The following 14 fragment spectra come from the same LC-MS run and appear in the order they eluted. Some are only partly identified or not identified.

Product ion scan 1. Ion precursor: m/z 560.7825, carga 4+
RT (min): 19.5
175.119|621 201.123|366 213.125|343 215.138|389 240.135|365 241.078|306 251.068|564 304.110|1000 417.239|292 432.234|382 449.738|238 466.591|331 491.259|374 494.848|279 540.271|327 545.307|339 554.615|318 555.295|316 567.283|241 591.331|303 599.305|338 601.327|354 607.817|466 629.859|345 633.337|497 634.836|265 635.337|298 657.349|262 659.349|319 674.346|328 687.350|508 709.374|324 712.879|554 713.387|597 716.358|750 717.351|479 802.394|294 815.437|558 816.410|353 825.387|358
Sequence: KFSQVSEEKNIM(+15.99)QEQLER with an M+1 precursor (prob. 90%)
Modifications: oxidation on M12
Formula: C94H155N27O34S
Residues whose order the peaks leave open: K1-Q4, S6-E7, E8-M12, L16-E17
Labelled peaks: y1 at 175.119, y11^2 at 717.351, b4 at 491.259, y13^2 at 825.387, y4 at 545.307, y5 at 674.346, b6-18 at 659.349, y6 at 802.394, y3 at 417.239

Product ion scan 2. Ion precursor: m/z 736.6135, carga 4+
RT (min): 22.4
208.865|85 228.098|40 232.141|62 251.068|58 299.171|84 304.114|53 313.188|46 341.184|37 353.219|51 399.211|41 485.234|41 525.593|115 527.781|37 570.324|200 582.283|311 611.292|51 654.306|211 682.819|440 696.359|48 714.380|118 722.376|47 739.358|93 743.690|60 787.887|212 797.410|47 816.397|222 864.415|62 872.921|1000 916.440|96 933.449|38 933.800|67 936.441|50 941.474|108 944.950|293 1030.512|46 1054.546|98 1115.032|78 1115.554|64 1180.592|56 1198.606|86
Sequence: unassigned

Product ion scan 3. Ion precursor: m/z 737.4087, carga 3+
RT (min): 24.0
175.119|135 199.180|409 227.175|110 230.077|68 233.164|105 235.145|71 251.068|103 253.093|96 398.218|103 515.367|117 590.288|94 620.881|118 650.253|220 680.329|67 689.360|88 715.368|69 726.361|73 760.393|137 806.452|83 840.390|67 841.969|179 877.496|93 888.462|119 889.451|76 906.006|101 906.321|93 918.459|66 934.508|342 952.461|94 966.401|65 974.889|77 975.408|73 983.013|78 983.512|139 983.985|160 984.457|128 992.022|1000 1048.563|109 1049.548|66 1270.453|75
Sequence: IIDGGAAQQDGRLQVGDKIVR with an M+1 precursor (prob. 99%)
Modifications: none
Formula: C93H161N31O31
Residues whose order the peaks leave open: Q8-D10, G11-D17, K18-V20
Labelled peaks: y19^2 at 992.022, a2 at 199.180, y18^2 at 934.508, y15^2 at 841.969, y19-17^2 at 983.512, y1 at 175.119, y11^2 at 620.881, y4 at 515.367, b2 at 227.175, y20^2 at 1048.563, y17^2 at 906.006, y16^2 at 877.496, y14^2 at 806.452, y19-18^2 at 983.013, DGG internal at 230.077

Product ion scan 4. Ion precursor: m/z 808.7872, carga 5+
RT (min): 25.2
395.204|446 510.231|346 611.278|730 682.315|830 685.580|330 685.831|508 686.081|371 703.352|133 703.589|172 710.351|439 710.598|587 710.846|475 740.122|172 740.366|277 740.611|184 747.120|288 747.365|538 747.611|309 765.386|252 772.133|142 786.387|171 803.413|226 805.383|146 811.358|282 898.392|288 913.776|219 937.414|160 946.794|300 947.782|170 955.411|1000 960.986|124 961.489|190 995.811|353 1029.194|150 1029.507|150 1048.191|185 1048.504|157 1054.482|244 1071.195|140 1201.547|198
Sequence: HLIQSADENKDGKLSEEEIAQHHEVFVGSEATDYGR with an M+1 precursor (prob. 80%); alternatively HLIQSADEN(+0.98)KDGKLSEEEIAQHHEVFVGSEATDYGR (prob. 5%); alternatively another sequence or form (prob. 15%)
The extra dalton could be deamidation or an isotope peak.
Labelled peaks (top candidate): y9 at 955.411, y6 at 682.315, y5 at 611.278, b13-17^2 iso1 at 710.846, y3 at 395.204, b13-17^2 at 710.351, b26^3 at 995.811, y4 at 510.231, b25^3 at 946.794, y8 at 898.392, y7 at 811.358, b7 at 765.386, y10 at 1054.482, b24^3 at 913.776, y11 at 1201.547

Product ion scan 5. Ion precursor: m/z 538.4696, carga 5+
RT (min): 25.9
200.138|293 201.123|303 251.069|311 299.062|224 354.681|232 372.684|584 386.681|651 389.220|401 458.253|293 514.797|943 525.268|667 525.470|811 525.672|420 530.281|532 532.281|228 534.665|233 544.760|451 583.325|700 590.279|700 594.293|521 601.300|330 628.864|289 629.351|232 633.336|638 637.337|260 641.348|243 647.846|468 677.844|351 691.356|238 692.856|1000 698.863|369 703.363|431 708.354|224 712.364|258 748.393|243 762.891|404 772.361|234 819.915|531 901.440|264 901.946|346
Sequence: M(+15.99)RFSPHIYNTEEHIDRAVEAVR with an M+2 precursor (prob. 85%); alternatively another sequence or form (prob. 15%)
Modifications: oxidation on M1
Formula: C116H180N36O36S
Residues whose order the peaks leave open: M1-H6, D15-R22
Labelled peaks: y9^2 at 514.797, precursor-64^5 iso1 at 525.470, y10^2 at 583.325, precursor-64^5 at 525.268, b6^2 at 386.681, y14^2 at 819.915, y11^2 at 647.846, y12-18^2 at 703.363, precursor-64^5 iso2 at 525.672, y13^2 at 762.891, y10^3 at 389.220, y15^2 iso1 at 901.946, y15^3 at 601.300, y8^2 at 458.253, y15^2 at 901.440, y12^2 at 712.364, b6 at 772.361, precursor-17^5 at 534.665, b6-64 at 708.354

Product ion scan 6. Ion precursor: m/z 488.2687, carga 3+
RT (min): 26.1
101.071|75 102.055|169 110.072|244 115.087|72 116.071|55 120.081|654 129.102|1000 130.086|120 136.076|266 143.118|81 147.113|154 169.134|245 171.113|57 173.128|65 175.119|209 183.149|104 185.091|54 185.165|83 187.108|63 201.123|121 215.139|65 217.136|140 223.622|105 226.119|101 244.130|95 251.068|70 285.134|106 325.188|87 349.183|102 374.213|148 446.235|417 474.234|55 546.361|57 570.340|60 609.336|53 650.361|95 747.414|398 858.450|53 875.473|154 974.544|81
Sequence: LMDKVQPYLQAR with an M+1 precursor (prob. 99%)
Modifications: none
Formula: C65H108N18O18S
Residues whose order the peaks leave open: L1-M2, D3-K4, Y8-L9, Q10-A11
Labelled peaks: y6 at 747.414, Y immonium at 136.076, y1 at 175.119, y7 at 875.473, y3 at 374.213, a2 at 217.136, y5 at 650.361, VQP internal at 325.188, y8 at 974.544, Q immonium at 101.071, MDKV internal at 474.234, y7-17 at 858.450, y10^2 at 609.336

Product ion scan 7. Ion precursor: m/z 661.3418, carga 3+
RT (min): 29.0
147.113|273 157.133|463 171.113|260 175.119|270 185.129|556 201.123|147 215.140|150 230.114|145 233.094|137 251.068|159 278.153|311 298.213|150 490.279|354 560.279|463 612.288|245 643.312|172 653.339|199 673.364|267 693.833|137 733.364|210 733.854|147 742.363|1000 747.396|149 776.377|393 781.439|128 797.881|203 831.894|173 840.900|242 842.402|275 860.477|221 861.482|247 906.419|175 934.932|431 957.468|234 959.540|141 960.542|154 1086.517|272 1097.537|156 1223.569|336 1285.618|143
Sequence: ALIAEPTSTSNDKYPFAR with an M+1 precursor (prob. 99%)
Modifications: none
Formula: C88H137N23O29
Residues whose order the peaks leave open: A1-L2, A4-E5, S8-T9, S10-D12, P15-A17
Labelled peaks: y13^2 at 742.363, b2 at 185.129, a2 at 157.133, y4 at 490.279, y15^2 at 842.402, y1 at 175.119, y13-18^2 at 733.364, y14-18^2 at 797.881, y5 at 653.339, y11^2 at 643.312, y9 at 1097.537, b3 at 298.213, y13-17^2 at 733.854, y11 at 1285.618, y12^2 at 693.833, y6 at 781.439

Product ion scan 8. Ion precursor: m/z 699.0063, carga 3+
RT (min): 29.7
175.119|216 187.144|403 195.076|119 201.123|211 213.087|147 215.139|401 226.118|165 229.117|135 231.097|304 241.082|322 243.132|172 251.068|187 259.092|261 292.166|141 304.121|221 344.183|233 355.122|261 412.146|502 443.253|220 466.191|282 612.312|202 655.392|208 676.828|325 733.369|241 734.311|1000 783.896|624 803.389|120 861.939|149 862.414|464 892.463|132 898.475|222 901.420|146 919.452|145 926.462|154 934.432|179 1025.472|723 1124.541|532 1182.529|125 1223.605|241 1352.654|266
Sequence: EENGVTIEVVYKPEECTR (prob. 90%)
Labelled peaks: y6 at 734.311, y8 at 1025.472, y13^2 at 783.896, y9 at 1124.541, b4-18 at 412.146, y7 at 862.414, TI-28 internal at 187.144, TI internal at 215.139, y11^2 at 676.828, b2-18 at 241.082, a2 at 231.097, y11 at 1352.654, b3-18 at 355.122, b2 at 259.092, y12^2 at 733.369, y10 at 1223.605, TIE internal at 344.183, VTIE internal at 443.253, y1 at 175.119, VT internal at 201.123, y10^2 at 612.312, IE internal at 243.132, y15^2 at 861.939, b16-18^2 at 901.420, YK internal at 292.166, EV internal at 229.117

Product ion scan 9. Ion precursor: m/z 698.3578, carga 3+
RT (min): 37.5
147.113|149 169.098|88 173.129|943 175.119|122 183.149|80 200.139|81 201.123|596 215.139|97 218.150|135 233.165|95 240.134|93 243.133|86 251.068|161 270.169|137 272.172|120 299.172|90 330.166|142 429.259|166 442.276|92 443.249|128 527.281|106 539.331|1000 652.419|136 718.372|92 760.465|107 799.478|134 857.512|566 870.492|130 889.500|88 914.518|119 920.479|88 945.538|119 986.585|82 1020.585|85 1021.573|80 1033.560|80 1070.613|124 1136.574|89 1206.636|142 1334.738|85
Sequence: ASVSKLICDNM[+15.9949]DFIPAVPR with an M+1 precursor (prob. 90%)
Labelled peaks: y5 at 539.331, y5^2 at 270.169, y6 at 652.419, y7 at 799.478, y1 at 175.119, y2 at 272.172, y8 at 914.518, b3-18 at 240.134, y4 at 442.276

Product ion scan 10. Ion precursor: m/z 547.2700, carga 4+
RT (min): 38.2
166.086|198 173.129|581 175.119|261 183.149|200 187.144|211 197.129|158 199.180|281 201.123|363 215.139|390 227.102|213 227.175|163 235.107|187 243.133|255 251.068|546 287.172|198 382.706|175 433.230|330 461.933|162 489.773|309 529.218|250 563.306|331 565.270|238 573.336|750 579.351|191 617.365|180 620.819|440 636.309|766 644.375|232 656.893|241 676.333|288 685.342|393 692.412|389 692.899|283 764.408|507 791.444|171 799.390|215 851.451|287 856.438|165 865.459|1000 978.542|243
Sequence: NCEKIEVEDFLTKAENFR with an M+1 precursor (prob. 85%); alternatively another sequence or form (prob. 15%)
Labelled peaks: y7 at 865.459, y5 at 636.309, y6 at 764.408, y10^2 at 620.819, y11^2 at 685.342, LT internal at 215.139, y9^2 at 563.306, y7^2 at 433.230, y8^2 at 489.773, y11-18^2 at 676.333, y1 at 175.119, IE internal at 243.133, y8 at 978.542, y4 at 565.270, y13^2 at 799.390, LT-28 internal at 187.144, y6^2 at 382.706, LT-18 internal at 197.129

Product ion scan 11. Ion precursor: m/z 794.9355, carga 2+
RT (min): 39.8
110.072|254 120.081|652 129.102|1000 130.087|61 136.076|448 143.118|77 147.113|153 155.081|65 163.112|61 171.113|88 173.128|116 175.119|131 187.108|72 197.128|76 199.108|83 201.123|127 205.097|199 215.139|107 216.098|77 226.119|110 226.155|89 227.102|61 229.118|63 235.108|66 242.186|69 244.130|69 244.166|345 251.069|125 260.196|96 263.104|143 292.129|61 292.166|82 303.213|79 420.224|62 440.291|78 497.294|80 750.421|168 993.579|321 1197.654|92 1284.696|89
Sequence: FGVSGFPTLKYFPK with an M+1 precursor (prob. 90%)
Modifications: none
Formula: C80H114N16O18
Residues whose order the peaks leave open: F1-G2, S4-F6, P7-F12
Labelled peaks: y1-18 at 129.102, F immonium at 120.081, Y immonium at 136.076, y2 at 244.166, y8 at 993.579, b2 at 205.097, PTLKYF internal at 750.421, y1 at 147.113, GVS-18 internal at 226.119, y2-18 at 226.155, y11 at 1284.696, y8^2 at 497.294, GVS internal at 244.130, SGF internal at 292.129, y1-17 at 130.087

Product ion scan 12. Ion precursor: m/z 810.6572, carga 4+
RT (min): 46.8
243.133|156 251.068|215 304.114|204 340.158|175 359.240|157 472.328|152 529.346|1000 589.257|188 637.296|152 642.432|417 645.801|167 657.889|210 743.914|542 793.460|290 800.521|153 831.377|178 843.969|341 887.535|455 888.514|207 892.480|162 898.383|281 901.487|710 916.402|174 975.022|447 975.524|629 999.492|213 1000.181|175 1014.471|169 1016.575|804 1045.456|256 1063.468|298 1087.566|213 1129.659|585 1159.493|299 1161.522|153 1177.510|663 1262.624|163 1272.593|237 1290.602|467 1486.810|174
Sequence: EIDESRDAFNLFDTVGDGKIESSAIGLALR with an M+1 precursor (prob. 99%)
Modifications: none
Formula: C140H224N38O50
Residues whose order the peaks leave open: E1-I2, D3-A8, G16-D17, G18-K19, S22-A24, A28-R30
Labelled peaks: y5 at 529.346, y10 at 1016.575, y18^2 at 901.487, b10 at 1177.510, y19^2 iso1 at 975.524, y11 at 1129.659, y15^2 at 743.914, b11 at 1290.602, y9 at 887.535, y19^2 at 975.022, y6 at 642.432, y17^2 at 843.969, b10-18 at 1159.493, b9 at 1063.468, y16^2 at 793.460, b8-18 at 898.383, b9-18 at 1045.456, b11-18 at 1272.593, y28^3 at 999.492, y13^2 at 657.889, ESS internal at 304.114, b10^2 at 589.257, b8 at 916.402, y15 at 1486.810, b11^2 at 645.801, y18-18^2 at 892.480, y3 at 359.240, b2 at 243.133, y4 at 472.328, b11-17^2 at 637.296

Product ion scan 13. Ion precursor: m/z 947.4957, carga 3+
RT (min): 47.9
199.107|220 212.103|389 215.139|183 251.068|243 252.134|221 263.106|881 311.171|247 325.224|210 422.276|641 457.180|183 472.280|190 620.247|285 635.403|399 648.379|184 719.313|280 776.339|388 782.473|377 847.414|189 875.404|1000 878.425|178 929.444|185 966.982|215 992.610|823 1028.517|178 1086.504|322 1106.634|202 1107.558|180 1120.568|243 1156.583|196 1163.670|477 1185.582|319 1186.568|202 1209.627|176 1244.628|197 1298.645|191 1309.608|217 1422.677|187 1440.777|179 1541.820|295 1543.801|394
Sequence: DFGHYVGVPNVITNYGNPLFGRPPPI (prob. 90%)
Modifications: none
Formula: C134H194N34O35
Precursor error: +7.3 ppm
Termini: one end was not made by the enzyme
Residues whose order the peaks leave open: D1-F2, G3-H4, P9-N10, T13-R22, P23-I26
Labelled peaks: b8 at 875.404, b2 at 263.106, b7 at 776.339, b10 at 1086.504, b11 at 1185.582, b5 at 620.247, b6 at 719.313, VPN internal at 311.171, b12 at 1298.645, a8 at 847.414, b4 at 457.180, b22^2 at 1209.627

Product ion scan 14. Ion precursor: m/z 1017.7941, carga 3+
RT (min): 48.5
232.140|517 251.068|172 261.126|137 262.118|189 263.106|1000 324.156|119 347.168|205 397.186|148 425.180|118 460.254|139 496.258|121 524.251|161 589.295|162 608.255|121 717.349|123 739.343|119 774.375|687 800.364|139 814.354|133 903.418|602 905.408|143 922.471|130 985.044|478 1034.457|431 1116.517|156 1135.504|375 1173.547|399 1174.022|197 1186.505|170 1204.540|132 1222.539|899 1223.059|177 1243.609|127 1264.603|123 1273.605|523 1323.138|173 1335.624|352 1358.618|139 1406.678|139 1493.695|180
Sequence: GFGYVEFNSIEDAQSAISTMEGQELDGR with an M+1 precursor (prob. 90%); alternatively GFGYVEFN(+0.98)SIEDAQSAISTMEGQELDGR (prob. 5%)
The extra dalton could be deamidation or an isotope peak.
Modifications: none
Formula: C130H196N34O49S
Residues whose order the peaks leave open: G1-G3, E6-F7, N8-Q14, S15-A16, G27-R28
Labelled peaks (top candidate): y11 at 1222.539, y7 at 774.375, y8 at 903.418, y2 at 232.140, y9 at 1034.457, y10 at 1135.504, y12 at 1335.624, y3 at 347.168, b3 at 262.118, y14 at 1493.695, y5 at 589.295, b5 at 524.251, a4 at 397.186, b7 at 800.364, y4 at 460.254, y11-18 at 1204.540, y6 at 717.349, a5 at 496.258, b4 at 425.180

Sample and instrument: The sample was obtained from Pocillopora acuta. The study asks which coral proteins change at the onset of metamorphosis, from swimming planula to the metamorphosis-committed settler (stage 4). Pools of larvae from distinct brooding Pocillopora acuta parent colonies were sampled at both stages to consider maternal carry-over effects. Pools of 10 larvae extracted with TFA and neutralised with Tris, reduced (TCEP), alkylated (chloroacetamide), trypsin-digested and C18-desalted. NanoLC on CSH C18 with a 45 min gradient, Q Exactive HF, positive ESI, Top20 DDA. Experimental condition: material: whole larvae (pool of 10); time: planula larva. The protein sample was treated with trypsin for digestion. Spectra were acquired by HCD fragmentation; the instrument was Q Exactive HF.